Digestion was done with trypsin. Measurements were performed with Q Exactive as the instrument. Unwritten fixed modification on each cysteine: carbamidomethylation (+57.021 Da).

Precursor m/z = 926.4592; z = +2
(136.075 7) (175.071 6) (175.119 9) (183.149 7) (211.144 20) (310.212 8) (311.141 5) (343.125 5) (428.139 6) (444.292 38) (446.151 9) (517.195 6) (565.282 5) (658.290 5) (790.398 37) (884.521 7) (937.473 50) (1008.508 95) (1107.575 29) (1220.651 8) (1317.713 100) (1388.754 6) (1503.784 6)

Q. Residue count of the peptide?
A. It has 19 residues.

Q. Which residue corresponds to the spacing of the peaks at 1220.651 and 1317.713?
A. The difference is 97.062, which corresponds to proline (P), residue mass 97.053.

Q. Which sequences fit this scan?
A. SSSSDAPLVAFGSSDGVIR, 0.99

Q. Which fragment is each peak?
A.
175.119  y1
444.292  y4
790.398  y8
937.473  y9
1008.508  y10
1107.575  y11
1220.651  y12
1317.713  y13
1388.754  y14
1503.784  y15
175.071  b2
446.151  b5-H2O
517.195  b6-H2O
183.149  internal PL-CO
211.144  internal PL
310.212  internal PLV